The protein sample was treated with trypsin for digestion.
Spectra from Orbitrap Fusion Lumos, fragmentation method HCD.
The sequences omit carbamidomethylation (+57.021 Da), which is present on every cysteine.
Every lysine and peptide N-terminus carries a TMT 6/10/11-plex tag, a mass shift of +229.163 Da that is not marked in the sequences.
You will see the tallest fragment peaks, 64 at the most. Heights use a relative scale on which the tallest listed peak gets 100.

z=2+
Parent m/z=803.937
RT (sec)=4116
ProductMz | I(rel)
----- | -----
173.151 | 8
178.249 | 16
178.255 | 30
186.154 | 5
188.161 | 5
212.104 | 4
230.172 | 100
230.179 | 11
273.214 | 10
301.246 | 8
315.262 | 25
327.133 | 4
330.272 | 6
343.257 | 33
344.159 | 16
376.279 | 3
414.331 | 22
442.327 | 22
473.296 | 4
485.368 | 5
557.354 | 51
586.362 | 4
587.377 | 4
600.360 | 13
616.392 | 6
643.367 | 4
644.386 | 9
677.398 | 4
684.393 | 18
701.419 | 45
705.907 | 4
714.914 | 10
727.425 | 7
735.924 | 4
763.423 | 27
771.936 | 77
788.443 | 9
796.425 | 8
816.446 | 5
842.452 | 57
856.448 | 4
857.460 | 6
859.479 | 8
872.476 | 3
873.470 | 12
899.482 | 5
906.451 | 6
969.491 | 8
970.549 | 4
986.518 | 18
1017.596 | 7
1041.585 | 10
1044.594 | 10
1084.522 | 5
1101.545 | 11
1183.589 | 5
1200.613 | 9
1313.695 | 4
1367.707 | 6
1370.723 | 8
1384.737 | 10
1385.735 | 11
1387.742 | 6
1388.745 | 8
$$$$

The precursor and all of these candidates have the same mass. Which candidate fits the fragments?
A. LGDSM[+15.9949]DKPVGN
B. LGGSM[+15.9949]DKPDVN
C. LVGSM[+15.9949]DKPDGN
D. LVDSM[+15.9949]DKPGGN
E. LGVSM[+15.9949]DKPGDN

D - LVDSM[+15.9949]DKPGGN. Matched ions (b and y): 1 for A, 1 for B, 2 for C, 8 for D and 1 for E.

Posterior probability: 99%
Peak identities: 344.159: y4+, 701.419: y5+, 816.446: y6+, 343.257: b1+, 442.327: b2+, 557.354: b3+, 644.386: b4+, 906.451: b6+, 327.133: y4-NH3+, 684.393: y5-NH3+, 899.482: y7-CH4SO+, 986.518: y8-CH4SO+, 1101.545: y9-CH4SO+, 1200.613: y10-CH4SO+, 727.425: b5-CH4SO+, 842.452: b6-CH4SO+, 315.262: a1+, 414.331: a2+, 616.392: a4+, 771.936: precursor-CH4SO++, 212.104: int. PGG, 230.172: tag ion